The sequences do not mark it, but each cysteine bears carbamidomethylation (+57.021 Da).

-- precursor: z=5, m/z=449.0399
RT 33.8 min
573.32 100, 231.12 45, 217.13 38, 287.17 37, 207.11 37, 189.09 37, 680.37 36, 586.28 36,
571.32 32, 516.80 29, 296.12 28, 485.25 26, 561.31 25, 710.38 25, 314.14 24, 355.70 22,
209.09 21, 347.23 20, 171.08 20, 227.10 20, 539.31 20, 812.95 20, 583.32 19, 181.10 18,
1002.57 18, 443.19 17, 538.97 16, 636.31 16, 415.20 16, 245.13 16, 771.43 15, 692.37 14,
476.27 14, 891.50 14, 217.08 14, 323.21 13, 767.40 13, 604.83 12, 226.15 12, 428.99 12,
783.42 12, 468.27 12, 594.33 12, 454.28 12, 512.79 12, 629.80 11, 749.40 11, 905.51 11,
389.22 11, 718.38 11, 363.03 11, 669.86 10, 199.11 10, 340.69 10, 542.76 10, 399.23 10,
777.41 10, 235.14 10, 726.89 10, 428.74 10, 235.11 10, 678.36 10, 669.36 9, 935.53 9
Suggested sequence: no confident match
Observed mass: 2240.163 Da

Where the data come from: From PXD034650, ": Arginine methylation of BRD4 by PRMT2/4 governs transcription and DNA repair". The sample under study is from Homo sapiens. Conditions of this sample: strain: HEK293T; material: Myc-BRD4 immunoprecipitate gel band; genotype: overexpression of Myc-BRD4. Enzyme used for proteolysis: trypsin. Instrument: Orbitrap Fusion Lumos, HCD.